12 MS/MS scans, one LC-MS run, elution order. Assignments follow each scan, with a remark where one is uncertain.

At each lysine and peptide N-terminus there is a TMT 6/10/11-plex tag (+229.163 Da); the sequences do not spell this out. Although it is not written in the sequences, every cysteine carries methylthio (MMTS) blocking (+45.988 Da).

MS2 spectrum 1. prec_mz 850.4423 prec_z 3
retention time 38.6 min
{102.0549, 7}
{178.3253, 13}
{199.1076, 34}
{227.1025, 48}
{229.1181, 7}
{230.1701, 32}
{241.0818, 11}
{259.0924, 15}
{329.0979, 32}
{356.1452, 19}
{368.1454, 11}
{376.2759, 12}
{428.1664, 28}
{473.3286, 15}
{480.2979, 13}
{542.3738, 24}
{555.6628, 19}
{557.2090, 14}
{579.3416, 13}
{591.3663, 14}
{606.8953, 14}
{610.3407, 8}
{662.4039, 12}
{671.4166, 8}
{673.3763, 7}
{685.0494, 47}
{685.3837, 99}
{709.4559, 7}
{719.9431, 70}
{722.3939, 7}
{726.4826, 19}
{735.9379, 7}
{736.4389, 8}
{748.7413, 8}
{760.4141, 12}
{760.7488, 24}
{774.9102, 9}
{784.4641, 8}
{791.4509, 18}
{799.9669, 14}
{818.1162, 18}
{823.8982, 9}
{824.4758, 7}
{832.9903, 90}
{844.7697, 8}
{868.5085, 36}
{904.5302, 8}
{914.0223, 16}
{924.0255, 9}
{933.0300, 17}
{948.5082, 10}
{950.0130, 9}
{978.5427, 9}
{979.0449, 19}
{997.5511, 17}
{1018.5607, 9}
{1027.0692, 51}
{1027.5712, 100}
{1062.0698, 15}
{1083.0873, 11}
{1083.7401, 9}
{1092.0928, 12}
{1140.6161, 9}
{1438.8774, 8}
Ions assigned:
Imm-E: 102.0549
tag ion: 230.1701
y1: 376.2759
y3: 591.3663
y4: 662.4039
y5: 791.4509
precursor-NH3^3+: 844.7697
y6: 904.5302
Assignment: QKY(+79.97)EETQAELEASQK
How sure: 70%
Lower-ranked matches: QKYEET(+79.97)QAELEASQK (prob. 20%)
Species: Mus musculus

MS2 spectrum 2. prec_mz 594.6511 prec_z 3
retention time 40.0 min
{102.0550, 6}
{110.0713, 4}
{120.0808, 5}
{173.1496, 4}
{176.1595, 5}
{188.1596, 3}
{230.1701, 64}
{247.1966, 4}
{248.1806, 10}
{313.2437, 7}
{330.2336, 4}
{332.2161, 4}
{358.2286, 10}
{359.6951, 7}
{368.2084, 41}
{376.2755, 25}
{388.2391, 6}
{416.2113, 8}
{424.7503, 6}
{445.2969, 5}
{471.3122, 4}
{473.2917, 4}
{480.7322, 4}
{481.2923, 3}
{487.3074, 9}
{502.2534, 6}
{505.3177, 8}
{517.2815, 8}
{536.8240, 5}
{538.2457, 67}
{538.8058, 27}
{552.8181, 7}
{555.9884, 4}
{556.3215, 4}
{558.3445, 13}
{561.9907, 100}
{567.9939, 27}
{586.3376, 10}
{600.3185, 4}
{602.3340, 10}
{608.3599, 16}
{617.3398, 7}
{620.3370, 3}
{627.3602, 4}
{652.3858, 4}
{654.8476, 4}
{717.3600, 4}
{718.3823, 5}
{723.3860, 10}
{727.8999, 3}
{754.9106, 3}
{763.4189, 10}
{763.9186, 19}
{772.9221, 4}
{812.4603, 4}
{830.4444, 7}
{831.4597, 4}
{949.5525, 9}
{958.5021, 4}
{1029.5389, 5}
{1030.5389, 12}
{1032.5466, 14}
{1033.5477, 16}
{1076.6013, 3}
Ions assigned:
Imm-H: 110.0713
tag ion: 230.1701
b4-NH3^2+: 359.6951
b4^2+: 368.2084
y1: 376.2755
b5^2+: 424.7503
y2-H3PO4: 445.2969
b6^2+: 481.2923
b2-H2O: 505.3177
b7^2+: 538.8058
precursor-H3PO4^3+: 561.9907
y3-H3PO4: 608.3599
b8^2+: 620.3370
b9-H3PO4^2+: 654.8476
b4-NH3: 718.3823
y4-H3PO4: 723.3860
b5-NH3: 831.4597
y6-H3PO4: 949.5525
b7: 1076.6013
Assignment: HRPDLIDYS(+79.97)K
How sure: 99%
Error: +2.0 ppm; Species: Mus musculus

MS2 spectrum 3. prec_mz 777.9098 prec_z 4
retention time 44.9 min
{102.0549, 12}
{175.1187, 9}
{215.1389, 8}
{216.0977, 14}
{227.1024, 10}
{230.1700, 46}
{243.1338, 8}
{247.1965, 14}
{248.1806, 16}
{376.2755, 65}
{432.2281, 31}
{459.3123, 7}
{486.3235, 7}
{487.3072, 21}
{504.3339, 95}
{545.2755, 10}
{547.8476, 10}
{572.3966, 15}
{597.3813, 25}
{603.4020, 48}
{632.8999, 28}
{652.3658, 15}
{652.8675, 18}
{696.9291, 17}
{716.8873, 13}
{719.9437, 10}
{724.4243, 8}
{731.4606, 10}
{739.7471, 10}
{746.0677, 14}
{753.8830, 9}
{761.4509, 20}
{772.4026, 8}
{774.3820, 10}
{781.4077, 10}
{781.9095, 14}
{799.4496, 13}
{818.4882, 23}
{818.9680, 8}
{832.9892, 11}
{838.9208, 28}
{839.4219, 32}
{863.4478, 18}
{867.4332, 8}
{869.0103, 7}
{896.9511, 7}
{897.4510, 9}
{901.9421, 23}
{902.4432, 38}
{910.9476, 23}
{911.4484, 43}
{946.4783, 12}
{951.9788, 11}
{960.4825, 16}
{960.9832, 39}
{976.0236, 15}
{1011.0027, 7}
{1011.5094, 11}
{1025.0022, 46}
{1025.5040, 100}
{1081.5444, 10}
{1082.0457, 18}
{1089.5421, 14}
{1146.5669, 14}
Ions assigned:
Imm-E: 102.0549
internal EL-CO: 215.1389
internal SQ: 216.0977
tag ion: 230.1700
internal EL: 243.1338
y1: 376.2755
y2-H2O: 486.3235
y2-NH3: 487.3072
y2: 504.3339
y3: 603.4020
b8^2+: 652.3658
b8^2+ iso1: 652.8675
b9^2+: 716.8873
y4: 731.4606
b10-H2O^2+: 772.4026
b5: 774.3820
b10^2+: 781.4077
b10^2+ iso1: 781.9095
y5: 818.4882
b11^2+: 838.9208
b11^2+ iso1: 839.4219
b12^2+: 867.4332
b13-H2O^2+: 901.9421
b13-NH3^2+: 902.4432
b13^2+: 910.9476
b13^2+ iso1: 911.4484
b14^2+: 960.4825
b15^2+: 1025.0022
b15^2+ iso1: 1025.5040
b16^2+: 1081.5444
b16^2+ iso1: 1082.0457
Assignment: ASEQETAKEEDGSVELESQVQK
How sure: 99%
Error: +0.7 ppm; Species: Mus musculus

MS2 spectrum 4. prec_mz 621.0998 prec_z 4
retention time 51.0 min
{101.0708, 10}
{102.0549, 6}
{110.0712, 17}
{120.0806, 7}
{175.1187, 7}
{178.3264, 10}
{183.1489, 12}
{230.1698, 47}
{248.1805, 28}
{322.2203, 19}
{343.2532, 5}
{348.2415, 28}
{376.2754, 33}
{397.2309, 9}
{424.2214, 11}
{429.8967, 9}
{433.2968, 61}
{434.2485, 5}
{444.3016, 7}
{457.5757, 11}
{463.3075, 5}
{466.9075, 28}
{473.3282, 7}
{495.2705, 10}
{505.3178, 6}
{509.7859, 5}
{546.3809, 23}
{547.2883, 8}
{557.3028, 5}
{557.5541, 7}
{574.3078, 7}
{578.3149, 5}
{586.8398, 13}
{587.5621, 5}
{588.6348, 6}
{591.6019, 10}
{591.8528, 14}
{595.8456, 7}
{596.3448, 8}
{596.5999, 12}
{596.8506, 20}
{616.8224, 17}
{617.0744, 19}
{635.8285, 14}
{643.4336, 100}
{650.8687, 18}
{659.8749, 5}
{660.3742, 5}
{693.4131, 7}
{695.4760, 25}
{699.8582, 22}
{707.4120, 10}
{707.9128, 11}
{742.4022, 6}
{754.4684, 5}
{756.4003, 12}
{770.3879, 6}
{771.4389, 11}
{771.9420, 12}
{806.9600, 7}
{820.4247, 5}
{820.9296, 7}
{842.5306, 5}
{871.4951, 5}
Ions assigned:
Imm-Q: 101.0708
Imm-H: 110.0712
tag ion: 230.1698
y4^2+: 322.2203
b1: 343.2532
b4-H3PO4^2+: 348.2415
y1: 376.2754
b4^2+: 397.2309
b8^3+: 424.2214
y2: 433.2968
b9^3+: 466.9075
b6^2+: 509.7859
y3: 546.3809
b11^3+: 547.2883
b7^2+: 578.3149
b8-H3PO4^2+: 586.8398
precursor-H3PO4^4+: 596.5999
precursor-H3PO4^4+ iso1: 596.8506
b8^2+: 635.8285
y4: 643.4336
b9-H3PO4^2+: 650.8687
b4-H3PO4: 695.4760
b9^2+: 699.8582
b10-H3PO4^2+: 707.4120
b10-H3PO4^2+ iso1: 707.9128
y5-NH3: 754.4684
b10^2+: 756.4003
b11-H3PO4^2+: 771.4389
b11-H3PO4^2+ iso1: 771.9420
b12-H3PO4^2+: 806.9600
b11^2+: 820.4247
b11^2+ iso1: 820.9296
y6: 842.5306
Assignment: LRLT(+79.97)PQHDQIQAQPLGK
How sure: 99%
Error: +1.2 ppm; Species: Mus musculus

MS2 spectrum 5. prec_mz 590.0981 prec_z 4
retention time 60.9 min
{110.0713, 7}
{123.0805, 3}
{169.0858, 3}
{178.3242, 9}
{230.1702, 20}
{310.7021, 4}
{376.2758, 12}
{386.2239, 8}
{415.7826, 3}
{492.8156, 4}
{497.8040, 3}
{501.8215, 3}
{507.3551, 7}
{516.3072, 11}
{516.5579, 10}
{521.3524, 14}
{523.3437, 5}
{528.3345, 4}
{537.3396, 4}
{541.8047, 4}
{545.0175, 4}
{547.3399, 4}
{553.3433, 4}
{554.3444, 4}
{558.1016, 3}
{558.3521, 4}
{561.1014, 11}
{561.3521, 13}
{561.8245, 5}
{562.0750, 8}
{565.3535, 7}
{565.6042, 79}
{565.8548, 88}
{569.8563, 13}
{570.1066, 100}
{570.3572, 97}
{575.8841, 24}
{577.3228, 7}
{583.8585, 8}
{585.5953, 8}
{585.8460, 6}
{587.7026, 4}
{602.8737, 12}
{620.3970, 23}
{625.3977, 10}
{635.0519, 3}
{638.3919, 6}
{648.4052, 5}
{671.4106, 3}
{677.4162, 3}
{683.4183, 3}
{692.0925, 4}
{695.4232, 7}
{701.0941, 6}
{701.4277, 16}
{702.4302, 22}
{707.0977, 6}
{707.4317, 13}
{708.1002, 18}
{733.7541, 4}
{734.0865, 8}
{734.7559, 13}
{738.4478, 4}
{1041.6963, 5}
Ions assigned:
tag ion: 230.1702
y3^2+: 310.7021
y1: 376.2758
b2-H3PO4: 386.2239
b5-H3PO4^2+: 492.8156
y6^2+: 497.8040
y2: 523.3437
b6-H3PO4^2+: 528.3345
b5^2+: 541.8047
y10^3+: 545.0175
y7^2+: 554.3444
precursor-H3PO4^4+: 565.6042
precursor-H3PO4^4+ iso1: 565.8548
b6^2+: 577.3228
precursor-H2O^4+: 585.5953
precursor-NH3^4+: 585.8460
y11^3+: 587.7026
y8^2+: 602.8737
y3: 620.3970
y12^3+: 625.3977
y9^2+: 638.3919
Assignment: S(+79.97)SIQKAPIAFRPFK
How sure: 55%
Lower-ranked matches: SS(+79.97)IQKAPIAFRPFK (prob. 45%)
Species: Mus musculus

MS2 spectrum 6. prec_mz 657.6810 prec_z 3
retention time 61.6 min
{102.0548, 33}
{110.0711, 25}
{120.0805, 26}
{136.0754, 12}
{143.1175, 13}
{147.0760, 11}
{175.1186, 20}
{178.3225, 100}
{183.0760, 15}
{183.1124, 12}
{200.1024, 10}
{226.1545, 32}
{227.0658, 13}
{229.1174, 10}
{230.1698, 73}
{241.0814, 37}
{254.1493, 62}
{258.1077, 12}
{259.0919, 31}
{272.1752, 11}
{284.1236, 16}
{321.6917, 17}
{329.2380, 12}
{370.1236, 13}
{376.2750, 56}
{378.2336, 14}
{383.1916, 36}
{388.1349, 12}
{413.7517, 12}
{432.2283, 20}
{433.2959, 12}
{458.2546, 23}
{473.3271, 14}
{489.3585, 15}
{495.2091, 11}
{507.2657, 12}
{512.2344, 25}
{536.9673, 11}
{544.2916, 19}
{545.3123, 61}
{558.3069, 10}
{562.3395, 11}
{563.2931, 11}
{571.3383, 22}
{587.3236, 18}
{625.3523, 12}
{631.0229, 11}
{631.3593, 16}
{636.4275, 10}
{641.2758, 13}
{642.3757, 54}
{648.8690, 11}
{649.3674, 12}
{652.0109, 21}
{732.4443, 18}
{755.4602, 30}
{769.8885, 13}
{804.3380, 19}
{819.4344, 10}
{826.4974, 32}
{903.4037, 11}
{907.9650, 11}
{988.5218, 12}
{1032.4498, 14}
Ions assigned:
Imm-E: 102.0548
Imm-Y: 136.0754
y1: 175.1186
tag ion: 230.1698
b2: 458.2546
b3: 571.3383
b4-NH3: 625.3523
b4: 642.3757
b5: 755.4602
y5: 804.3380
b6: 826.4974
y6: 903.4037
y7: 1032.4498
Assignment: NNIALALEVTY(+79.97)RER
How sure: 95%
Error: +1.1 ppm; Species: Mus musculus

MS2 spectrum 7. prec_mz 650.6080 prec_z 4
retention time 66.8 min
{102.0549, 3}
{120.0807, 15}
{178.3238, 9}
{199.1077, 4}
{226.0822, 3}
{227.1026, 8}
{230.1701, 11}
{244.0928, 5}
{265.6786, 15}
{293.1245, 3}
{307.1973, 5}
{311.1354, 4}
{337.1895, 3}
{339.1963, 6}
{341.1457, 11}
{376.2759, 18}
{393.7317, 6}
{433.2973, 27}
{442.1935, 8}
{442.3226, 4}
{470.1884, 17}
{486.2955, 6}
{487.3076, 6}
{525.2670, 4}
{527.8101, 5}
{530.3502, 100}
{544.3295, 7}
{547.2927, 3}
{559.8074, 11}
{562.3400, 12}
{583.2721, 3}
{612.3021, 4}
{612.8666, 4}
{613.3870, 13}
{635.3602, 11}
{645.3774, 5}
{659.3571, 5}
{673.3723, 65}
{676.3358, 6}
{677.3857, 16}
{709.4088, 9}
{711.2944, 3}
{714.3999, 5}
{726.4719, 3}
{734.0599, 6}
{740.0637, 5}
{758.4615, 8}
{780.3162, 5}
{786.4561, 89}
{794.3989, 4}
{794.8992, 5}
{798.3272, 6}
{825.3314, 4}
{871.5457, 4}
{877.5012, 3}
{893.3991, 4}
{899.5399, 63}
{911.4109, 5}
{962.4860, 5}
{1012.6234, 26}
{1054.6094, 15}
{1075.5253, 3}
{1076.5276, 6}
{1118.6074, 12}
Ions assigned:
Imm-E: 102.0549
internal PE-CO: 199.1077
internal EN-H2O: 226.0822
internal PE: 227.1026
tag ion: 230.1701
internal EN: 244.0928
y3^2+: 265.6786
y4-CH4SO^2+: 307.1973
y4^2+: 339.1963
internal PEN: 341.1457
y1: 376.2759
y2: 433.2973
internal PENE: 470.1884
b3: 487.3076
y9-CH4SO^2+: 527.8101
y3: 530.3502
b4: 544.3295
y9^2+: 559.8074
y4-CH4SO: 613.3870
a5: 645.3774
b5: 673.3723
y4: 677.3857
y5-CH4SO: 726.4719
a6: 758.4615
b6: 786.4561
y13^2+: 794.3989
y13^2+ iso1: 794.8992
a7: 871.5457
y6: 877.5012
b7: 899.5399
b8: 1012.6234
y9-CH4SO: 1054.6094
y9: 1118.6074
Assignment: SGLGELILPENEPGSSIM(+15.99)PGK
How sure: 99%
Error: +1.9 ppm; Species: Mus musculus

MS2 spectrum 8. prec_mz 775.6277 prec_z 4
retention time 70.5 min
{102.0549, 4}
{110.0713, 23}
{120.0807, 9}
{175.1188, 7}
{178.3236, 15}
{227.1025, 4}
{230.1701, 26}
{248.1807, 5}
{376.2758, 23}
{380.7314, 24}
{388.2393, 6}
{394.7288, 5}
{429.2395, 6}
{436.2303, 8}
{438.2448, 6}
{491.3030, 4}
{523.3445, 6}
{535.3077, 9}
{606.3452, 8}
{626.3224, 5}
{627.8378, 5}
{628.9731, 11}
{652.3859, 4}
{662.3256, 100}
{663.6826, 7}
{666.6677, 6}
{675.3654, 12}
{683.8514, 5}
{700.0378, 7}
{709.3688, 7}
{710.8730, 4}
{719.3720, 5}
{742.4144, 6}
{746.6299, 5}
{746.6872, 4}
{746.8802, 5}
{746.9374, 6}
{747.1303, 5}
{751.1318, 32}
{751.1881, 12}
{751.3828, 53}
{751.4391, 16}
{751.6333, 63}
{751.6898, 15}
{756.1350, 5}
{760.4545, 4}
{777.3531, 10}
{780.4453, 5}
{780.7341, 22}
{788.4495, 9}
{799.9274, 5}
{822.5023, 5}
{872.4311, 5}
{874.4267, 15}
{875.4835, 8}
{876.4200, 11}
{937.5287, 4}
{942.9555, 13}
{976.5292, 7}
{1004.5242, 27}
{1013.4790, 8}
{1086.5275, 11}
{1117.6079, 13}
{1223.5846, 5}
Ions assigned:
Imm-E: 102.0549
Imm-H: 110.0713
Imm-F: 120.0807
y1: 175.1188
internal PE: 227.1025
tag ion: 230.1701
b2: 388.2393
y3: 436.2303
b3: 535.3077
b4: 606.3452
b10-H3PO4^2+: 627.8378
y13^3+: 628.9731
y5: 662.3256
y14^3+: 666.6677
b5-H3PO4: 675.3654
y10^2+: 742.4144
precursor-H3PO4^4+: 751.1318
precursor-H3PO4^4+ iso1: 751.3828
precursor-H3PO4^4+ iso2: 751.6333
y6: 777.3531
b6-H3PO4: 788.4495
y11^2+: 799.9274
y12^2+: 874.4267
b7-H3PO4: 875.4835
y7: 876.4200
y13^2+: 942.9555
b8-H3PO4: 1004.5242
y8: 1013.4790
b9-H3PO4: 1117.6079
Assignment: GTFAS(+79.97)LSELHCDKLHVDPENFR
How sure: 90%
Lower-ranked matches: GTFASLS(+79.97)ELHCDKLHVDPENFR (prob. 5%)
Error: +1.8 ppm

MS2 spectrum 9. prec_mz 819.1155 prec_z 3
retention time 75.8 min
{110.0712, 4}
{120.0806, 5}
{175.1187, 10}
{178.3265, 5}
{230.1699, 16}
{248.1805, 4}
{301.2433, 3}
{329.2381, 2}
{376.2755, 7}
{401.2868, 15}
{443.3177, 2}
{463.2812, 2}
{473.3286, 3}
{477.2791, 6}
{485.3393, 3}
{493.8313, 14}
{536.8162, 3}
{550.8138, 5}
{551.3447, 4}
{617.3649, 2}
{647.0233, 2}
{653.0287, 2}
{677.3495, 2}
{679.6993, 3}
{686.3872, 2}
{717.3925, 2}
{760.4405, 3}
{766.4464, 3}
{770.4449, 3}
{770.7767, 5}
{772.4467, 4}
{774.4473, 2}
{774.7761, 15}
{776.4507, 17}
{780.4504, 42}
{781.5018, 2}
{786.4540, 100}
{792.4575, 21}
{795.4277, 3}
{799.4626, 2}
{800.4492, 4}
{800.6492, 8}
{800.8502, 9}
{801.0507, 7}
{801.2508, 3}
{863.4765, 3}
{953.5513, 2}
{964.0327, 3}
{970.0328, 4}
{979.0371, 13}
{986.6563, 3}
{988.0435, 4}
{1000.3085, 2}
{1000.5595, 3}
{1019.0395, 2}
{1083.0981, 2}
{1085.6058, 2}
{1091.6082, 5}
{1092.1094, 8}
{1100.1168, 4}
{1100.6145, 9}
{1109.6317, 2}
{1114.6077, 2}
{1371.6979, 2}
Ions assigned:
Imm-H: 110.0712
Imm-F: 120.0806
y1: 175.1187
tag ion: 230.1699
a1: 301.2433
b1: 329.2381
y3: 401.2868
b6^2+: 477.2791
b2: 485.3393
y6^2+: 493.8313
b7^2+: 550.8138
y7^2+: 551.3447
precursor-H3PO4^3+: 786.4540
b5-NH3: 799.4626
y13-H3PO4^2+: 863.4765
b6: 953.5513
b13-H3PO4^2+: 979.0371
y6: 986.6563
b7: 1100.6145
b10-H3PO4: 1371.6979
Assignment: VRFPSHFSS(+79.97)DLKDLLR
How sure: 60%
Lower-ranked matches: VRFPSHFS(+79.97)SDLKDLLR (prob. 40%)

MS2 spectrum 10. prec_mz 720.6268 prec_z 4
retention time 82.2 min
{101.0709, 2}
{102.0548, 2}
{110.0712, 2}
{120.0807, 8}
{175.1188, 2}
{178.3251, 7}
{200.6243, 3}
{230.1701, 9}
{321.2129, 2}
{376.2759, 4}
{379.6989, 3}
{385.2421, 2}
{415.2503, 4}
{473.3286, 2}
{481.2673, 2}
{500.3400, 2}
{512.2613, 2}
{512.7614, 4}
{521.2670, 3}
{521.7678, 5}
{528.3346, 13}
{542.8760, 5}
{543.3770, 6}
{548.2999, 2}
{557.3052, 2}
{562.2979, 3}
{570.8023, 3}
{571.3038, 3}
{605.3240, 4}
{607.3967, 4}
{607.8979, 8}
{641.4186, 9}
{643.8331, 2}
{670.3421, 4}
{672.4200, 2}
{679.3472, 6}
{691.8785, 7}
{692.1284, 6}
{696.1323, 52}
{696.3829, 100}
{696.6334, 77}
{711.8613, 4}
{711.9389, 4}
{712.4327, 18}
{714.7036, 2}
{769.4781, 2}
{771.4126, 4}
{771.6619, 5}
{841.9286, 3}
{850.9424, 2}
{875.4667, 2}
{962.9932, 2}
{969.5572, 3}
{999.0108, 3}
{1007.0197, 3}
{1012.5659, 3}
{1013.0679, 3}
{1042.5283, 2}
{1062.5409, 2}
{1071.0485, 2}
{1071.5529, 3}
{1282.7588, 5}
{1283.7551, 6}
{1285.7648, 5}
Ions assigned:
Imm-Q: 101.0709
Imm-E: 102.0548
y1: 175.1188
y3-H3PO4^2+: 200.6243
tag ion: 230.1701
y6-H3PO4^2+: 379.6989
b2: 415.2503
a3: 500.3400
b3: 528.3346
b4: 641.4186
precursor-H3PO4^4+: 696.1323
precursor-H3PO4^4+ iso1: 696.3829
precursor-H3PO4^4+ iso2: 696.6334
b5: 769.4781
b7: 969.5572
y17-H3PO4^2+: 1007.0197
b16^2+: 1012.5659
b16^2+ iso1: 1013.0679
y18-H3PO4^2+: 1071.0485
y18-H3PO4^2+ iso1: 1071.5529
Assignment: ANLLQAEIEELRATLEQTERS(+79.97)R
How sure: 75%
Lower-ranked matches: ANLLQAEIEELRATLEQT(+79.97)ERSR (prob. 15%)

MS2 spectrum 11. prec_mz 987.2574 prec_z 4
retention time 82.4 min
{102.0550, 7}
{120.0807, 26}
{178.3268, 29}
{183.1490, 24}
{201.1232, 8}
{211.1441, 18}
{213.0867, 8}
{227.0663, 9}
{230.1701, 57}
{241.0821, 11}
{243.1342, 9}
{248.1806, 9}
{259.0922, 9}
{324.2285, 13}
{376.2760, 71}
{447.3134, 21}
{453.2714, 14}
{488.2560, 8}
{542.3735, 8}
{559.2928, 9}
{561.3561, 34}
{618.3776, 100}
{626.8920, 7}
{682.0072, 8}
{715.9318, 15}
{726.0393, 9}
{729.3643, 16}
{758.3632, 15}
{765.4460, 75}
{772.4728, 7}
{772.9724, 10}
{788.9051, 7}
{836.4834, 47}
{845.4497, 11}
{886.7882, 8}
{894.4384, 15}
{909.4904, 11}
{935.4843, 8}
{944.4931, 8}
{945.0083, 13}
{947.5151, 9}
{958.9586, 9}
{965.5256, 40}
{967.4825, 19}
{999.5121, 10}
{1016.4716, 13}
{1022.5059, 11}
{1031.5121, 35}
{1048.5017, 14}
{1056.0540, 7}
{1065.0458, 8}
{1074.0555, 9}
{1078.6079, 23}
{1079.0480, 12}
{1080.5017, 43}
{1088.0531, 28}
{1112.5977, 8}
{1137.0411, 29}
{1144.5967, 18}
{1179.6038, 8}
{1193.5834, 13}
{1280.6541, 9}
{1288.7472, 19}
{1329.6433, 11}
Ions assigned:
Imm-E: 102.0550
Imm-F: 120.0807
internal PL-CO: 183.1490
internal IS: 201.1232
internal PL: 211.1441
tag ion: 230.1701
internal LE: 243.1342
internal PLL: 324.2285
y1: 376.2760
y2: 447.3134
internal PLLE: 453.2714
b2: 488.2560
b3: 559.2928
y3: 561.3561
y4: 618.3776
b5-H3PO4: 729.3643
y5: 765.4460
b11-H3PO4^2+: 788.9051
y6: 836.4834
b12-H3PO4^2+: 845.4497
b12^2+: 894.4384
y7-H2O: 947.5151
b13^2+: 958.9586
y7: 965.5256
b14-H3PO4^2+: 967.4825
b14^2+: 1016.4716
b15-H3PO4^2+: 1031.5121
y8: 1078.6079
b15^2+: 1080.5017
b16-H3PO4^2+: 1088.0531
b16^2+: 1137.0411
b17-H3PO4^2+: 1144.5967
b17^2+: 1193.5834
b20-H3PO4^2+: 1280.6541
y10: 1288.7472
b20^2+: 1329.6433
Assignment: EEAT(+79.97)SGKM(+15.99)QGTLEDQIISANPLLEAFGNAK
How sure: 65%
Lower-ranked matches: EEATS(+79.97)GKM(+15.99)QGTLEDQIISANPLLEAFGNAK (prob. 25%); EEATSGKM(+15.99)QGT(+79.97)LEDQIISANPLLEAFGNAK (prob. 10%)

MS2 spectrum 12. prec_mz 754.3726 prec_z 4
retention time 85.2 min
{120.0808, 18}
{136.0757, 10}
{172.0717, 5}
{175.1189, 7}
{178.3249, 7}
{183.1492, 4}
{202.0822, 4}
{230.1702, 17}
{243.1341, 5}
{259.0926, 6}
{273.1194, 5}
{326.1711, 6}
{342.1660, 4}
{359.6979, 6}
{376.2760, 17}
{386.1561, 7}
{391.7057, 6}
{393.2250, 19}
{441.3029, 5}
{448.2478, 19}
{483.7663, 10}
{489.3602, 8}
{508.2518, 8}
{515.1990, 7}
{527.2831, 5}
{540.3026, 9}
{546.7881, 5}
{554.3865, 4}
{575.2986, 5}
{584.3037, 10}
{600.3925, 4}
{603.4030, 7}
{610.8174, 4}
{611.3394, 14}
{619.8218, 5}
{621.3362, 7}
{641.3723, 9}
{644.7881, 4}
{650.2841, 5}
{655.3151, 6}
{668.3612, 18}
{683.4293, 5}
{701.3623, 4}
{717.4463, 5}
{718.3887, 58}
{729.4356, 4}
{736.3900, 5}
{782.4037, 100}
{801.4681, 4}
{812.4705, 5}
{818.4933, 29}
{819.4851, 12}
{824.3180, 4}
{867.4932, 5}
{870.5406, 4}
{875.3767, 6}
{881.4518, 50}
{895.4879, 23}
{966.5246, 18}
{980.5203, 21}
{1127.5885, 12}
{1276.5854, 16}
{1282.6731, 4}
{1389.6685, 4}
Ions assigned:
Imm-F: 120.0808
Imm-Y: 136.0757
internal GN: 172.0717
y1: 175.1189
internal SGG: 202.0822
tag ion: 230.1702
internal ASGG: 273.1194
internal PLD: 326.1711
y6^2+: 359.6979
y3: 393.2250
y4: 508.2518
b2: 540.3026
b3: 611.3394
y5: 621.3362
b4: 668.3612
y6-NH3: 701.3623
y6: 718.3887
b5: 782.4037
a6: 867.4932
y7: 881.4518
b6: 895.4879
b7: 966.5246
y8: 980.5203
y9: 1127.5885
y10: 1276.5854
y11: 1389.6685
Assignment: YFAGNLASGGAAGATSLCFVYPLDFAR
How sure: 99%
Error: -1.9 ppm

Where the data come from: The sample is from Mus musculus. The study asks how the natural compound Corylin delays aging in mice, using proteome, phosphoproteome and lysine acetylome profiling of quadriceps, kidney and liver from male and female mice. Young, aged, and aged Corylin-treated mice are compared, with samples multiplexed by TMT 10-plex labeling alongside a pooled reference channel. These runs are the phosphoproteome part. The digest was prepared with trypsin. Run on Orbitrap Fusion Lumos.